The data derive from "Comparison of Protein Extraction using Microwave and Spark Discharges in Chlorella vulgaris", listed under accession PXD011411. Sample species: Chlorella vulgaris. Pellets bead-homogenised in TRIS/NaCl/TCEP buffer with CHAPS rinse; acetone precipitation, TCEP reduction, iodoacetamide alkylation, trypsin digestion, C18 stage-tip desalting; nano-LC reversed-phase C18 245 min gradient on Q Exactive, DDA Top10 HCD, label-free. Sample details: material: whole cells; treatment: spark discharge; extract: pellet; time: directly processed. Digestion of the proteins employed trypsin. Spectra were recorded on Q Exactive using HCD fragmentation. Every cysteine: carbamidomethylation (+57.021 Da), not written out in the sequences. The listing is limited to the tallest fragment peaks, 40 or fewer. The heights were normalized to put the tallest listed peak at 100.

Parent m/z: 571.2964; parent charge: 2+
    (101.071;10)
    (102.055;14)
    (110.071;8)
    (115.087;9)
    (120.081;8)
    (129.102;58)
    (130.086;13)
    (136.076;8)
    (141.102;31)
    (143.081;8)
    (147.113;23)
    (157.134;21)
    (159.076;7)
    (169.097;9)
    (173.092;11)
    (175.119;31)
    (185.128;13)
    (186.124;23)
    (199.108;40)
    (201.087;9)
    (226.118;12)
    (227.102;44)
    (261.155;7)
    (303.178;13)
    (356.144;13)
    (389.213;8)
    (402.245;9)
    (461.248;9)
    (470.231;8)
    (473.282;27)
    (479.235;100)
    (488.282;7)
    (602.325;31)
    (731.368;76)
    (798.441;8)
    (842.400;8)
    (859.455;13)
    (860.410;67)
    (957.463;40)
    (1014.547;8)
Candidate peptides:
- LAPEEEAVQR	99%
Mods: none | Molecular formula: C48H80N14O18 | Mass error: +0.7 ppm | Explained intensity: 72% | Bonds covered: 8 of 9 | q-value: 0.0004 | Taxon: Chlorella vulgaris | Neutral mass: 1140.578 Da | Order not shown by the fragments: L1-A2
Peaks accounted for: imm. Q (101.071) | imm. E (102.055) | int(AP-CO) (141.102) | a2 (157.134) | int(AP) (169.097) | int(EA-CO) (173.092) | y1 (175.119) | b2 (185.128) | int(PE-CO) (199.108) | int(EA) (201.087) | int(PE) (227.102) | y2 (303.178) | int(PEE) (356.144) | y3 (402.245) | y8-H2O++ (470.231) | y4 (473.282) | y8++ (479.235) | y5 (602.325) | y6 (731.368) | y7-H2O (842.400) | y7 (860.410) | y8 (957.463)